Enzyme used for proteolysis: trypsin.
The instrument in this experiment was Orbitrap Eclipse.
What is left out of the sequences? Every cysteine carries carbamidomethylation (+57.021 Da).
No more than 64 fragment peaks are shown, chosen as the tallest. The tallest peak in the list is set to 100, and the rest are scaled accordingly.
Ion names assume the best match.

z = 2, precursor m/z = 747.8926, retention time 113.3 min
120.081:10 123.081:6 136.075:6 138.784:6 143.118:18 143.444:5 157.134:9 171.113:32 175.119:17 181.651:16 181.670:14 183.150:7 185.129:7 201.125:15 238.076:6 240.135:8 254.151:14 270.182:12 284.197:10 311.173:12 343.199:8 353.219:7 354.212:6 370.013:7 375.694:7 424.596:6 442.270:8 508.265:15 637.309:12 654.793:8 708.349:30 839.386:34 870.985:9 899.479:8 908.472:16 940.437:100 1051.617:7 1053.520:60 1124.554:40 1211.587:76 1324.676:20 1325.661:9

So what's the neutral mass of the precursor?
Result 1493.771 Da; calc: (m/z − 1.00728) × 2.

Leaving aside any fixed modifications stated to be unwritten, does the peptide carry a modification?
No, there is none to report.

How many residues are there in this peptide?
13 amino acid residues.

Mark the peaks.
{"175.119": "y1 +R", "508.265": "y3 +WF", "637.309": "y4 +E", "708.349": "y5 +A", "839.386": "y6 +M", "940.437": "y7 +T", "1053.520": "y8 +L", "1124.554": "y9 +A", "1211.587": "y10 +S", "1324.676": "y11 +L", "171.113": "b2 +VA", "284.197": "b3 +L", "442.270": "b5 +SA", "353.219": "b4-18", "143.118": "a2", "157.134": "int. AL-28", "185.129": "int. AL", "201.125": "int. LS", "343.199": "int. ALSA", "120.081": "immonium F"}

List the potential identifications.
VALSALTMAEWFR
Confidence in the match: almost certain

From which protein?
ATP synthase subunit beta (atpD, P9WPU5), residues 241 to 253.

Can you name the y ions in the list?
y1, y3, y4, y5, y6, y7, y8, y9, y10 and y11.